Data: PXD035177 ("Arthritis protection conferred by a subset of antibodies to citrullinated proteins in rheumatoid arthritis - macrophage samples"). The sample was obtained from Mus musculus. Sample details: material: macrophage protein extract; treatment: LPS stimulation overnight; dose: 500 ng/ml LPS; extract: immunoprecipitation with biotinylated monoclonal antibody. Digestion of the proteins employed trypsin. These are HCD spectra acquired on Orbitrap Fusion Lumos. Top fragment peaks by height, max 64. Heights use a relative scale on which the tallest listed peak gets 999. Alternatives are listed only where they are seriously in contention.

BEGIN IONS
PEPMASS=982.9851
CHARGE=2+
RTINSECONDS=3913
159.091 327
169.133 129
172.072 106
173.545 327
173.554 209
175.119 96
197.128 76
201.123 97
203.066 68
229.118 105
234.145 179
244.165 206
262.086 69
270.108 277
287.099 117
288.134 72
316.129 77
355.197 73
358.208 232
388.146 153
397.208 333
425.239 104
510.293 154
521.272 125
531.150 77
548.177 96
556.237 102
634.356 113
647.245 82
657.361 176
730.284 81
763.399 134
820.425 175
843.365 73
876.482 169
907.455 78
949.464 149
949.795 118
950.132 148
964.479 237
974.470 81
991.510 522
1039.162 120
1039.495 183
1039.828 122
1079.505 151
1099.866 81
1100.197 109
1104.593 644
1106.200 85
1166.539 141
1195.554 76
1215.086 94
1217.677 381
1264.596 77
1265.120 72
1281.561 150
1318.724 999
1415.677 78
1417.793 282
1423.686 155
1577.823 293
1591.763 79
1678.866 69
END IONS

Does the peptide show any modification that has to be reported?
Yes. Reportable: carbamidomethylation on C5.

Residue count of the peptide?
17 residues.

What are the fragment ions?
244.165 [y2 +PK], 358.208 [y3 +N], 521.272 [y4 +Y], 634.356 [y5 +L], 763.399 [y6 +E], 876.482 [y7 +L], 991.510 [y8 +D], 1104.593 [y9 +L], 1217.677 [y10 +L], 1318.724 [y11 +T], 1417.793 [y12 +V], 1577.823 [y13 +C[Carbamidomethyl]], 1678.866 [y14 +T], 172.072 [b2 +NG], 287.099 [b3 +D], 388.146 [b4 +T], 548.177 [b5 +C[Carbamidomethyl]], 647.245 [b6 +V], 974.470 [b9 +TLL], 531.150 [b5-17], 730.284 [b7-18], 843.365 [b8-18], 201.123 [internal VT], 229.118 [internal LD], 262.086 [internal TC[Carbamidomethyl]]

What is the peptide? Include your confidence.
* NGDTC[Carbamidomethyl]VTLLDLELYNPK, probability 99%